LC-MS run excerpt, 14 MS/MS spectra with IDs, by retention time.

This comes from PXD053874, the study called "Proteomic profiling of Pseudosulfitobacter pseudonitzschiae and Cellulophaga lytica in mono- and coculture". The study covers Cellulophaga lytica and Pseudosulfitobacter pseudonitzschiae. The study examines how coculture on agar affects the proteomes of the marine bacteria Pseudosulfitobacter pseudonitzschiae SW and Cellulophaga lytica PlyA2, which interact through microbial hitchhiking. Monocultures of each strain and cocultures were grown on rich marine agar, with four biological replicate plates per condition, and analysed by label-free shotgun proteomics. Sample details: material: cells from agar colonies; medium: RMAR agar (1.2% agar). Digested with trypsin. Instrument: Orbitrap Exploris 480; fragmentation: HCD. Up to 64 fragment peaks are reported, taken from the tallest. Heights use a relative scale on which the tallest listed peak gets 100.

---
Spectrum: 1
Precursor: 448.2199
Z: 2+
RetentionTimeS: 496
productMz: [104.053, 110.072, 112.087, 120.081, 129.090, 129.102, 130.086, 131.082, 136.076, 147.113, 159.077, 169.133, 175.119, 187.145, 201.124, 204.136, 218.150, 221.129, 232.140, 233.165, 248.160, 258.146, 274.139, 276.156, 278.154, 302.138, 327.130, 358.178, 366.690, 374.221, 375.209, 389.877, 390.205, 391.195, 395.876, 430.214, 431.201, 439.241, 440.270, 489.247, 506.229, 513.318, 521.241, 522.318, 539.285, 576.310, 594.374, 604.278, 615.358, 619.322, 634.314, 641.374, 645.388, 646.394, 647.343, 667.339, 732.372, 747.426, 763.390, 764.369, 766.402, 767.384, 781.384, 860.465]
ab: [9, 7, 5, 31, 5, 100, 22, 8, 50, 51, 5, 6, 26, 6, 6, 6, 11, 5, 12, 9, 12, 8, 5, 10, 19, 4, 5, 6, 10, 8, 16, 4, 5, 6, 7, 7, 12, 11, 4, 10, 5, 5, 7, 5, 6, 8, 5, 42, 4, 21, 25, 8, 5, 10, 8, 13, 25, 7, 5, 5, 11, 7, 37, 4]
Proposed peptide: YKDNPMK (99%)
Mods: none; Chemical formula: C39H62N10O12S; Intensity explained: 45%; Bonds covered: 6 of 6; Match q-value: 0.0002; Protein match: Membrane protein insertase YidC (yidC, F0RH16); Observed mass: 894.425 Da
Peak assignments:
imm(M) 104.053
y1-H2O 129.102
y1-NH3 130.086
imm(Y) 136.076
y1 147.113
y2 278.154
int(DNP) 327.130
y3-NH3 358.178
y6++ 366.690
y3 375.209
y4 489.247
b4 521.241
y5 604.278
y6 732.372

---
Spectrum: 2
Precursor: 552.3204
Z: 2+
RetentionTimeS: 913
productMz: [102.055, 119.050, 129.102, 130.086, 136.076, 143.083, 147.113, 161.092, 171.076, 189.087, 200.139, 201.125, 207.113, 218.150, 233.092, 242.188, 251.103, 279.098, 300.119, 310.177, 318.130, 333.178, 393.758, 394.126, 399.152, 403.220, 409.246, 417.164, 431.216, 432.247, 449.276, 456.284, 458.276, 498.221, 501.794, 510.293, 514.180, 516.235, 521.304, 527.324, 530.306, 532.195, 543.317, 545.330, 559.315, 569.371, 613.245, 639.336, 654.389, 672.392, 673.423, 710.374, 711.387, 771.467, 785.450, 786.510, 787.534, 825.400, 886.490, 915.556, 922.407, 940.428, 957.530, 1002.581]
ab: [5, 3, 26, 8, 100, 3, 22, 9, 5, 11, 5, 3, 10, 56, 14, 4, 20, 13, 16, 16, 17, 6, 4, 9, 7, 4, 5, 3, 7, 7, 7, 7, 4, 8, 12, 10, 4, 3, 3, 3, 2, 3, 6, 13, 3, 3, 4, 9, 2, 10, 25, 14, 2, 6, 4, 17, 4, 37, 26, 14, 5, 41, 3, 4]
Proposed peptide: TSEIKIVDAK (99%)
Mods: none; Chemical formula: C48H86N12O17; Intensity explained: 51%; Bonds covered: 9 of 9; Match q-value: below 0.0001; Protein match: DNA-directed RNA polymerase subunit beta' (rpoC, F0RA29); Observed mass: 1102.626 Da
Peak assignments:
imm(E) 102.055
y1-H2O 129.102
y1-NH3 130.086
y1 147.113
a2 161.092
b2-H2O 171.076
b2 189.087
y2-H2O 200.139
y2-NH3 201.125
y2 218.150
int(IK) 242.188
b3-H2O 300.119
b3 318.130
y3 333.178
y7++ 393.758
a4 403.220
b4 431.216
y4 432.247
y8-H2O++ 449.276
int(KIVD) 456.284
y8++ 458.276
y9++ 501.794
y5-H2O 527.324
precursor-H2O++ 543.317
y5 545.330
b5 559.315
b6-H2O 654.389
b6 672.392
y6 673.423
b7 771.467
y7 786.510
b8 886.490
y8 915.556
b9 957.530
y9 1002.581

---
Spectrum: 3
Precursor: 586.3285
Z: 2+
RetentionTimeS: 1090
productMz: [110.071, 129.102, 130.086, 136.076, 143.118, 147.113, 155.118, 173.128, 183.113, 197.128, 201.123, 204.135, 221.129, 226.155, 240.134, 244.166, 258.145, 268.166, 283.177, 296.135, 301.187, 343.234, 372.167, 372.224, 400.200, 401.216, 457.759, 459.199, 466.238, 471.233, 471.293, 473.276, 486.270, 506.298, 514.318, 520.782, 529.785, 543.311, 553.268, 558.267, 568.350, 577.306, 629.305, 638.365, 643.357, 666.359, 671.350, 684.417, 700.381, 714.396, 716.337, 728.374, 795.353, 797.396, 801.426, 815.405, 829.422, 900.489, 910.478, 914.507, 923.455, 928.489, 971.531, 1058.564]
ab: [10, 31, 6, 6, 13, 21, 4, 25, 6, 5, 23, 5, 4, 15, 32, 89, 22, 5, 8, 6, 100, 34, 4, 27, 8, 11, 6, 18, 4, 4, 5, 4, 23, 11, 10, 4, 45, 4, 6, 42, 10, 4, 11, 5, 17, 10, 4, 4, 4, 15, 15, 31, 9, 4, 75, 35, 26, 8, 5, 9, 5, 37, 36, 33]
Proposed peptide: LSGISAHYVPK (99%)
Mods: none; Chemical formula: C54H86N14O15; Intensity explained: 66%; Bonds covered: 10 of 10; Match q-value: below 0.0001; Protein match: GH3 auxin-responsive promoter (Celly_1347, F0RHD3); Observed mass: 1170.642 Da
Peak assignments:
imm(H) 110.071
y1-H2O 129.102
y1-NH3 130.086
imm(Y) 136.076
y1 147.113
a2 173.128
b2-H2O 183.113
int(VP) 197.128
b2 201.123
y2-H2O 226.155
b3-H2O 240.134
y2 244.166
b3 258.145
int(SAH) 296.135
y3 343.234
int(AHY) 372.167
int(HYV) 400.200
y7++ 401.216
y8++ 457.759
int(SAHY) 459.199
int(AHYV) 471.233
y9++ 486.270
y4 506.298
y10-H2O++ 520.782
y10++ 529.785
a7 638.365
y5 643.357
b7 666.359
y6 714.396
y7 801.426
b8 829.422
a9 900.489
b9-H2O 910.478
y8 914.507
b9 928.489
y9 971.531
y10 1058.564

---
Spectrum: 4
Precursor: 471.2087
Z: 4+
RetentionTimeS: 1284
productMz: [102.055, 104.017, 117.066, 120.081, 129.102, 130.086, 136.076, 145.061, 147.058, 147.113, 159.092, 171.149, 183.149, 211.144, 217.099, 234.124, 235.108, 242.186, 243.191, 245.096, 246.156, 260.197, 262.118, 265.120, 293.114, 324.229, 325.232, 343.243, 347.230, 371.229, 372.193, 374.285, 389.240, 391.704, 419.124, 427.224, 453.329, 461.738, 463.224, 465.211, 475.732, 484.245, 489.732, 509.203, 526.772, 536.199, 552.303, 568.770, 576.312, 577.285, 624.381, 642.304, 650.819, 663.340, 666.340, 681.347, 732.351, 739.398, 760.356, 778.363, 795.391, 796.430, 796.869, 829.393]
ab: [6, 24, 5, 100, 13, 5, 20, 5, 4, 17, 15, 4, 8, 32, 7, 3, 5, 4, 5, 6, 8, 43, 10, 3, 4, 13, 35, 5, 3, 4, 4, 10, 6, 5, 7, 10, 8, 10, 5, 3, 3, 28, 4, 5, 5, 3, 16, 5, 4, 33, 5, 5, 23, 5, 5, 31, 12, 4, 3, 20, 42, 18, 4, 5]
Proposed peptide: C[+71.0371]DEYFWNAHRNEAR (90%)
Protein match: coproporphyrinogen oxidase (Celly_1554, F0R9P6); Observed mass: 1880.806 Da
Peak assignments:
imm(E) 102.055
imm(F) 120.081
imm(Y) 136.076
a1 147.058
imm(W) 159.092
y2 246.156
y6++ 391.704
b3 419.124
y7++ 427.224
y8-NH3++ 475.732
y8++ 484.245
y9-NH3++ 568.770
y9++ 577.285
y10-NH3++ 642.304
y10++ 650.819
y11++ 732.351
y12++ 796.869
Likely interfering peptide: FNEYELK, 2+, precursor 471.73. Ions: y1 147.113, y2 260.197, b2 262.118, y3 389.240, y4 552.303, y5 681.347, y6 795.391

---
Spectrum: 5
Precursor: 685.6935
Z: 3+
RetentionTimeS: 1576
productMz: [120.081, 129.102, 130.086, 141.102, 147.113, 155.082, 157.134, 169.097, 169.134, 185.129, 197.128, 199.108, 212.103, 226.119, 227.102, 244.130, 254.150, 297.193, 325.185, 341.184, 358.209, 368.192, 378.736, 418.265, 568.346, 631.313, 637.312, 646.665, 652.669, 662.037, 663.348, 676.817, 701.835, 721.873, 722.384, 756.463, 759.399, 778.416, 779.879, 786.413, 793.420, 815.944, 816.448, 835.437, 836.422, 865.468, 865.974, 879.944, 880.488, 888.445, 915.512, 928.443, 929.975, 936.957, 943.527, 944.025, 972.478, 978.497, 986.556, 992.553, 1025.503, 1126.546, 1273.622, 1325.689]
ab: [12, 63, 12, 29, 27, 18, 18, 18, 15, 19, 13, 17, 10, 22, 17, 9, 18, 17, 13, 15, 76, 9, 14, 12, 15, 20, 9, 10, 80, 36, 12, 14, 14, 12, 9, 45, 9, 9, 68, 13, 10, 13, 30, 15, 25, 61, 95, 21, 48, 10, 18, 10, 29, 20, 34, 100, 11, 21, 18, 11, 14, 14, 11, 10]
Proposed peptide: VPEGTFVMADKPTNPLPNK (99%)
Mods: none; Chemical formula: C92H147N23O28S; Intensity explained: 32%; Bonds covered: 9 of 18; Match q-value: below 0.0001; Protein match: alpha-L-fucosidase (Celly_0449, F0R9G2); Observed mass: 2054.059 Da
Peak assignments:
imm(F) 120.081
y1-H2O 129.102
y1-NH3 130.086
y1 147.113
a2 169.134
b2 197.128
y2-NH3 244.130
y3-NH3 341.184
y3 358.209
y5 568.346
b6 631.313
y18+++ 652.669
y12++ 663.348
y14++ 786.413
y8 880.488
y17++ 929.975
y18++ 978.497
y12 1325.689
Likely interfering peptide: APGVVYREPVTEPLQTGIK, 3+, precursor 685.38. Ions: b2 169.097, b3 226.119, b4 325.185, y4 418.265, y7 756.463, y9 986.556

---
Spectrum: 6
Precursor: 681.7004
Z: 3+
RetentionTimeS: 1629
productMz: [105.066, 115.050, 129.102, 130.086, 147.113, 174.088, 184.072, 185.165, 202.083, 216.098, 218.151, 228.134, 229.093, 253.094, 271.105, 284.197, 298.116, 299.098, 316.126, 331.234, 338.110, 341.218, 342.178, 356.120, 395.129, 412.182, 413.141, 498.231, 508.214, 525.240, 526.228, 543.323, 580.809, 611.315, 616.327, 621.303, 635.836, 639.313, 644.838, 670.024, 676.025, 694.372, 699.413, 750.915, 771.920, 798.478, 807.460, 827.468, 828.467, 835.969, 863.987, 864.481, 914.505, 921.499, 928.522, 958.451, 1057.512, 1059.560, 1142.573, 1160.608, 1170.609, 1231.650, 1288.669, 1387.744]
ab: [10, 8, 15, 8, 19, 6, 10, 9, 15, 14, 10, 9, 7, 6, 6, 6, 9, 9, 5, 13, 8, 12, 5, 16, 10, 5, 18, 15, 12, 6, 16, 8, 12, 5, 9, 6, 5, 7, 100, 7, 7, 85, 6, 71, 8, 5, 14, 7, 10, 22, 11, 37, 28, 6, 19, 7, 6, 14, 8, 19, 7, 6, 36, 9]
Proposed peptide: GGSNGGLLVGATMTQRPDLAK (90%)
Mods: none; Chemical formula: C85H147N27O29S; Intensity explained: 77%; Bonds covered: 17 of 20; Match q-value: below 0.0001; Protein match: prolyl oligopeptidase (Celly_1179, F0RG41); Observed mass: 2042.079 Da
Peak assignments:
b2 115.050
y1-H2O 129.102
y1-NH3 130.086
y1 147.113
a3 174.088
b3-H2O 184.072
b3 202.083
y2 218.151
int(GGL) 228.134
int(NGG) 229.093
int(GLL) 284.197
b4-H2O 298.116
b4-NH3 299.098
b4 316.126
y3 331.234
int(GGLL) 341.218
int(NGGL) 342.178
b5-NH3 356.120
b6-NH3 413.141
b7-H2O 525.240
b7-NH3 526.228
y10++ 580.809
y11++ 616.327
y12-H2O++ 635.836
b8-NH3 639.313
y12++ 644.838
precursor-NH3+++ 676.025
y13++ 694.372
y6 699.413
y14++ 750.915
y15++ 807.460
y7 827.468
y16++ 835.969
y17++ 864.481
y18++ 921.499
y8 928.522
y9 1059.560
y10 1160.608
y11 1231.650
y12 1288.669
y13 1387.744

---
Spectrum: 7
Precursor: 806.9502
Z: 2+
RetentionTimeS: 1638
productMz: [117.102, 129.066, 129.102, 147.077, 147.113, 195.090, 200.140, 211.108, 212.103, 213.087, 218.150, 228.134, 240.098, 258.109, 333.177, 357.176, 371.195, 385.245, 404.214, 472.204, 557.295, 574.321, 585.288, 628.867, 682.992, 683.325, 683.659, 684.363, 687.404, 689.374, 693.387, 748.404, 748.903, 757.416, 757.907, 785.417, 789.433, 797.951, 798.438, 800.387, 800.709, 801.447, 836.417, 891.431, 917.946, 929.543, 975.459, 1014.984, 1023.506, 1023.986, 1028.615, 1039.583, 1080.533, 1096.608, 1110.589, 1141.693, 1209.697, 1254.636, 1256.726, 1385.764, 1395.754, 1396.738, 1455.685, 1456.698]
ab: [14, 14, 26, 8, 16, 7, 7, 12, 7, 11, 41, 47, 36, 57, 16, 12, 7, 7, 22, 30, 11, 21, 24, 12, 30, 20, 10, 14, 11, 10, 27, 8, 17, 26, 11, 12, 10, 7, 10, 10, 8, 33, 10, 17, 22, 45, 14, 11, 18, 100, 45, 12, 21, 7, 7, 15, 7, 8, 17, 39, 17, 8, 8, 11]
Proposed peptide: VQEDIVKNLGIADAK (99%)
Mods: none; Chemical formula: C70H121N19O24; Intensity explained: 63%; Bonds covered: 14 of 14; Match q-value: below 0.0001; Protein match: DNA helicase RecQ (Celly_0030, F0RFC3); Observed mass: 1611.886 Da
Peak assignments:
y1-H2O 129.102
y1 147.113
a2 200.140
b2-NH3 211.108
y2 218.150
b2 228.134
int(QE-H2O) 240.098
int(QE) 258.109
y3 333.177
b3 357.176
int(IADA) 371.195
y4 404.214
b4 472.204
y6-NH3 557.295
y6 574.321
b5 585.288
y12++ 628.867
b6 684.363
y7 687.404
b13-H2O++ 689.374
y13++ 693.387
y14-H2O++ 748.404
y14-NH3++ 748.903
y14++ 757.416
precursor-H2O++ 797.951
precursor-NH3++ 798.438
y8 801.447
y9 929.543
y10 1028.615
b9 1039.583
b10 1096.608
y11 1141.693
y12 1256.726
y13 1385.764
b13 1395.754

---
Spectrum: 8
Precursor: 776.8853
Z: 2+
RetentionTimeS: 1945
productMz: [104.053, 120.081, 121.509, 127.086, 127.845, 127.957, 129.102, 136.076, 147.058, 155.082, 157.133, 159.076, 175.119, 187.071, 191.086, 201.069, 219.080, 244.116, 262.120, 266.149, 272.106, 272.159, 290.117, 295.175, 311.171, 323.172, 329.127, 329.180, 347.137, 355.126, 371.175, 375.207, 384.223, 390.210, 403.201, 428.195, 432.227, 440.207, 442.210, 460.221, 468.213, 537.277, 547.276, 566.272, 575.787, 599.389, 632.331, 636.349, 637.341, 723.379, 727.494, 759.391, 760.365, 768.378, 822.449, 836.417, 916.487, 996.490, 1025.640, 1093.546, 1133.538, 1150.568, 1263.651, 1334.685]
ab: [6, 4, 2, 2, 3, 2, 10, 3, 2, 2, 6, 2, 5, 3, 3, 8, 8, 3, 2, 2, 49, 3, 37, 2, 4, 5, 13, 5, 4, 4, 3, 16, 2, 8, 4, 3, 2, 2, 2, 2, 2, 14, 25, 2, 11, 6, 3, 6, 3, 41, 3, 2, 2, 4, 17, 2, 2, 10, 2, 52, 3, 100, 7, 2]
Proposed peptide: MSAIGPC[+71.0371]VSVFGSAR (90%)
Protein match: Cytokinin riboside 5'-monophosphate phosphoribohydrolase (Celly_2781, F0RB21); Observed mass: 1551.756 Da
Peak assignments:
imm(M) 104.053
imm(F) 120.081
int(GP-CO) 127.086
int(GP) 155.082
int(SA) 159.076
y1 175.119
a2 191.086
b2-H2O 201.069
b2 219.080
a3 262.120
b3-H2O 272.106
int(SAI) 272.159
b3 290.117
int(GPC[+71.0371]) 329.127
int(SAIG) 329.180
int(PC[+71.0371]V) 371.175
a4 375.207
y4 390.210
b4 403.201
int(GPC[+71.0371]V) 428.195
a5 432.227
b5-H2O 442.210
b5 460.221
y5 537.277
y10++ 547.276
y11++ 575.787
y12++ 632.331
y6 636.349
y7 723.379
precursor-NH3++ 768.378
y8 822.449
y9 996.490
y10 1093.546
y11-NH3 1133.538
y11 1150.568
y12 1263.651
y13 1334.685

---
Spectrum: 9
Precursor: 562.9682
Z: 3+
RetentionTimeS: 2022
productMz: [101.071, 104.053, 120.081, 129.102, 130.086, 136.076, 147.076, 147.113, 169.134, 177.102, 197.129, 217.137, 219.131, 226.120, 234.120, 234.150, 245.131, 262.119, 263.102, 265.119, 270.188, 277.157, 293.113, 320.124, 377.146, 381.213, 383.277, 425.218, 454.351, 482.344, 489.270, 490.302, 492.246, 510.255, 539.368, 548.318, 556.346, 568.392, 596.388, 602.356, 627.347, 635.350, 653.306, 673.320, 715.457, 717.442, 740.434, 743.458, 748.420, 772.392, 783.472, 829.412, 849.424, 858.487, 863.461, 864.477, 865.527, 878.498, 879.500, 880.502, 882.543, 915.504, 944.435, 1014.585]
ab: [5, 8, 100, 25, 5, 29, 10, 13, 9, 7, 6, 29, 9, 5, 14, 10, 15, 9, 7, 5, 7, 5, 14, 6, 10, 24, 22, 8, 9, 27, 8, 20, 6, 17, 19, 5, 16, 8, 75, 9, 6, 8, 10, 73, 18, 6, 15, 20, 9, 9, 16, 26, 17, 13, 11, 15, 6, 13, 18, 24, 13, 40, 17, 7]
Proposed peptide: RLIVGGFDGVYEFSK (99%)
Mods: none; Chemical formula: C79H119N19O22; Intensity explained: 63%; Bonds covered: 12 of 14; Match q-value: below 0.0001; Protein match: Lysine--tRNA ligase (lysS, F0RBA9); Observed mass: 1685.883 Da
Peak assignments:
imm(F) 120.081
y1-H2O 129.102
y1-NH3 130.086
imm(Y) 136.076
y1 147.113
int(GGF) 262.119
int(FD) 263.102
int(YE-CO) 265.119
b2 270.188
int(YE) 293.113
int(GFD) 320.124
int(GGFD) 377.146
y3 381.213
b3 383.277
a4 454.351
b4 482.344
y4-H2O 492.246
y4 510.255
b5 539.368
a6 568.392
b6 596.388
y5 673.320
a7 715.457
b7 743.458
y6 772.392
y7 829.412
b8 858.487
b9 915.504
y8 944.435
b10 1014.585

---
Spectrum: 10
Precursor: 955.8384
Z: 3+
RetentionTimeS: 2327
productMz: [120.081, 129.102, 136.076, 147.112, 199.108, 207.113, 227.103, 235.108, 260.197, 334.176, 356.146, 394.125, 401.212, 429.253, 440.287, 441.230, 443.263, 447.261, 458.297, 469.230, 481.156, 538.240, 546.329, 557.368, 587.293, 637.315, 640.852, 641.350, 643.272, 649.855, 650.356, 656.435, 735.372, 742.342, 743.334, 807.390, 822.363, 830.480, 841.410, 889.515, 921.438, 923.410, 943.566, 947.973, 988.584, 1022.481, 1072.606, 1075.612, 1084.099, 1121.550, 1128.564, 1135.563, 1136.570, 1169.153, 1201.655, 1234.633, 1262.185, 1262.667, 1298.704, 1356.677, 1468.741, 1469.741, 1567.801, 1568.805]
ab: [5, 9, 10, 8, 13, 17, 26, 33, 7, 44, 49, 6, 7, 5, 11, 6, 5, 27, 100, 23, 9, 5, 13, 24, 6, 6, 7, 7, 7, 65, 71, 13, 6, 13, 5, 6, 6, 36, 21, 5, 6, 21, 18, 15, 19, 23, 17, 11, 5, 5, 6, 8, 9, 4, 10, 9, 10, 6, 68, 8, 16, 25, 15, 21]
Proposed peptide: SFVLVTNKVSYDDVPEEIC[+71.0371]VVPTIK (90%)
Protein match: Uncharacterized protein (Celly_0175, F0RGI5); Observed mass: 2864.493 Da
Peak assignments:
imm(F) 120.081
y1-H2O 129.102
imm(Y) 136.076
y1 147.112
int(PT) 199.108
a2 207.113
int(PE) 227.103
b2 235.108
y2 260.197
b3 334.176
int(PEE) 356.146
int(YDD) 394.125
b4-H2O 429.253
y4-H2O 440.287
int(VTNK) 443.263
b4 447.261
y4 458.297
int(PEEI) 469.230
int(SYDD) 481.156
b5 546.329
y5 557.368
y11-H2O++ 640.852
y11-H2O++ 13C 641.350
int(PEEIC[+71.0371]) 643.272
y11++ 649.855
y11++ 13C 650.356
y6 656.435
int(PEEIC[+71.0371]V) 742.342
y7 830.480
b8 889.515
y8 943.566
b9 988.584
y9 1072.606
b10 1075.612
y10 1201.655
y11 1298.704
b13 1468.741
b13 13C 1469.741
b14 1567.801
b14 13C 1568.805

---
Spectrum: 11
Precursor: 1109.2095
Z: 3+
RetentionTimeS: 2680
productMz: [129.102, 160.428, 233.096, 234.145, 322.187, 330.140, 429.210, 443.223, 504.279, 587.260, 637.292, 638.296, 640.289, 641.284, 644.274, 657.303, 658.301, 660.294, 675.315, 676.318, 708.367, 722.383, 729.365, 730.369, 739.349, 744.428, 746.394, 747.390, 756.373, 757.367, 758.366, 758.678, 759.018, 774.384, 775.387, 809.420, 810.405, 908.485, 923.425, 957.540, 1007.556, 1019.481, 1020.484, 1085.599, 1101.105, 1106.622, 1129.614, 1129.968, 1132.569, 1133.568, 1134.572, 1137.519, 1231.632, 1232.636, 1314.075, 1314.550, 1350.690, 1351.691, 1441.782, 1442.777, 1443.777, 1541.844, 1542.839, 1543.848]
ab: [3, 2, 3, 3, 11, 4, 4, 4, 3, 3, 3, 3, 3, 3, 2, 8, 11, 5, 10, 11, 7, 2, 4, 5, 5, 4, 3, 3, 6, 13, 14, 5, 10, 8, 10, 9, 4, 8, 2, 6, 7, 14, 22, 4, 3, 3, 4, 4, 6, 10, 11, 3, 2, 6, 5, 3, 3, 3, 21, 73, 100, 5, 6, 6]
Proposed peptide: KVGASSTINVQMDEDAESLDEVVVTGFGNVSK (90%)
Mods: none; Chemical formula: C140H229N37O54S; Intensity explained: 11%; Bonds covered: 11 of 31; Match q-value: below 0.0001; Protein match: TonB-dependent receptor plug (Celly_0667, F0RBA0); Observed mass: 3324.607 Da
Peak assignments:
y1-H2O 129.102
y2 234.145
y5 504.279
y7 708.367
b8 744.428
y8 809.420
y9 908.485
b10 957.540
y10 1007.556
b11 1085.599
y11 1106.622
y13 1350.690
y13 13C 1351.691
Likely interfering peptide: TMLGSNAVPIVLPIGDEADFR, 2+, precursor 1108.08. Ions: b2 233.096, y2 322.187, y5 637.292, b7 675.315, b8 774.384, y9 1019.481, y10 1132.569, y11 1231.632

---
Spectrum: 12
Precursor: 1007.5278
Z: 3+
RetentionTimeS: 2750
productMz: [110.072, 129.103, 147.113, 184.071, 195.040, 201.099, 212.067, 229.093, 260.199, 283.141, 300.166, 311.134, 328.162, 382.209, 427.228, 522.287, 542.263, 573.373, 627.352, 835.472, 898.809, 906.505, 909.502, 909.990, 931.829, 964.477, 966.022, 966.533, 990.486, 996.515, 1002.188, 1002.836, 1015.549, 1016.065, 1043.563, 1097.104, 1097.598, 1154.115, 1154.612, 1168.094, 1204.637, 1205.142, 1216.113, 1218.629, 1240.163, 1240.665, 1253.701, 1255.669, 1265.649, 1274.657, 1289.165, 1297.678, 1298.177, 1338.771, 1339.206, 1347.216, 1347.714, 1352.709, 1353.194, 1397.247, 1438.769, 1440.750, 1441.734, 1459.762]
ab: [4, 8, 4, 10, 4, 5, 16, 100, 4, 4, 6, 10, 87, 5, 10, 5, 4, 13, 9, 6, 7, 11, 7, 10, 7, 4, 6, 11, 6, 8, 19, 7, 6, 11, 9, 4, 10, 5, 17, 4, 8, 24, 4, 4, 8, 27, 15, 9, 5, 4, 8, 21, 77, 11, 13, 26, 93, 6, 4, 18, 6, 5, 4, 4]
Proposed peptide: NNVVDATNYVLHELGQPLHAFDANKIK (99%)
Mods: none; Chemical formula: C135H210N38O41; Intensity explained: 50%; Bonds covered: 18 of 26; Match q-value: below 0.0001; Protein match: Phenylalanine--tRNA ligase beta subunit (pheT, F0R9Z1); Observed mass: 3019.562 Da
Peak assignments:
imm(H) 110.072
y1-H2O 129.103
y1 147.113
a2 201.099
b2-NH3 212.067
b2 229.093
y2 260.199
int(GQP) 283.141
a3 300.166
b3-NH3 311.134
b3 328.162
b4 427.228
y9++ 522.287
b5 542.263
y5 573.373
y11++ 627.352
y7 835.472
y8 906.505
y16++ 909.502
y17++ 966.022
y18++ 1015.549
y9 1043.563
y19++ 1097.104
y19++ 13C 1097.598
y20++ 1154.115
y21++ 1204.637
y22++ 1240.163
y11 1253.701
y23-NH3++ 1289.165
y23++ 1297.678
y24++ 1347.216
y13 1438.769

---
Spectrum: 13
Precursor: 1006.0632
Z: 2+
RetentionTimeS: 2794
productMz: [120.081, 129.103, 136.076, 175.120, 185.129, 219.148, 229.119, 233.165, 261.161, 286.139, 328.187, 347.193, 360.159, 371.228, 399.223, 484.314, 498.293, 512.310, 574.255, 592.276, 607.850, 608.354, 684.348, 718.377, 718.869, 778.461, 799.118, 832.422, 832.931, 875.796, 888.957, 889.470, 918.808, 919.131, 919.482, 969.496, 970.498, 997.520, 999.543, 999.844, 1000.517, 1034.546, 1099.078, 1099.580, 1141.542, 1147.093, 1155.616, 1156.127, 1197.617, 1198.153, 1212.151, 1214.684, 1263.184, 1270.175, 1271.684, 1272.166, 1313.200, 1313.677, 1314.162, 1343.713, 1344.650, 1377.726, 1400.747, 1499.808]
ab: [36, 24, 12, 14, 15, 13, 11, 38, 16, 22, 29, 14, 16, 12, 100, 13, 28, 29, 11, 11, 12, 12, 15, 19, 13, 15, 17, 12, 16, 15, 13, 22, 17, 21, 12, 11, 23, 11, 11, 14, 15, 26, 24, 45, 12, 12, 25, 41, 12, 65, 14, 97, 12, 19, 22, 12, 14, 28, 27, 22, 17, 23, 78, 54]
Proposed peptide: IDVAIVGEPTLMQLAIAEK (90%)
Mods: none; Chemical formula: C90H155N21O28S; Intensity explained: 34%; Bonds covered: 7 of 18; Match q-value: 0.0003; Protein match: Succinyl-diaminopimelate desuccinylase (Celly_0828, F0RCX3); Observed mass: 2010.112 Da
Peak assignments:
y1-H2O 129.103
b2 229.119
int(DVA) 286.139
b3 328.187
y3 347.193
a4 371.228
b4 399.223
a5 484.314
b5 512.310
y11++ 607.850
y11++ 13C 608.354
y11 1214.684
y13 1400.747
y14 1499.808

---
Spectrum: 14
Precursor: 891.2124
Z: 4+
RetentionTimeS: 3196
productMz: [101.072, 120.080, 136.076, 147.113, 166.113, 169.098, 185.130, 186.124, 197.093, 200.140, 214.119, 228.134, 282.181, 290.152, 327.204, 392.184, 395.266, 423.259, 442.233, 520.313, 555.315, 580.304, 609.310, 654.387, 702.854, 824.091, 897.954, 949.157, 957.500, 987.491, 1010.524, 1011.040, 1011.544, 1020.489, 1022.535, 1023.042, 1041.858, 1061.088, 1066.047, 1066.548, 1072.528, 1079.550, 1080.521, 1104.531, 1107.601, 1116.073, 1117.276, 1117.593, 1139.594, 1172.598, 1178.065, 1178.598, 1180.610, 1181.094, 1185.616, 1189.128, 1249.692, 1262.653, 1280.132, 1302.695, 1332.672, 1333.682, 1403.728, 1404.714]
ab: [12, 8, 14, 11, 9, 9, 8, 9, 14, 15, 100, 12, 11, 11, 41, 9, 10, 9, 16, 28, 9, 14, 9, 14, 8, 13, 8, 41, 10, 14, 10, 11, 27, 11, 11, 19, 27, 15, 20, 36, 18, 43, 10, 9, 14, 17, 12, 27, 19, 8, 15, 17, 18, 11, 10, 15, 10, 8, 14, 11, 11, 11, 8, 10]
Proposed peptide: VNILYDPSHFVLQQLDYIAFIDHYHPYIK (90%)
Mods: none; Chemical formula: C172H245N39O44; Intensity explained: 35%; Bonds covered: 11 of 28; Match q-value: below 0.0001; Protein match: Xylose isomerase domain-containing protein TIM barrel (Celly_1663, F0RAT1); Observed mass: 3560.820 Da
Peak assignments:
imm(Q) 101.072
imm(F) 120.080
imm(Y) 136.076
y1 147.113
a2 186.124
b2-NH3 197.093
b2 214.119
b3 327.204
int(LYD) 392.184
y3 423.259
y4 520.313
y14++ 897.954
y7 957.500
y8 1072.528
b20-NH3++ 1180.610
y9 1185.616
b20++ 1189.128
y10 1332.672
y10 13C 1333.682
y11 1403.728
Likely interfering peptide: NIDVIVVGTGLAGGSAAATLAELGYNVK, 3+, precursor 891.82. Ions: b2 228.134, b4 442.233, b5 555.315, b6 654.387, y12 1249.692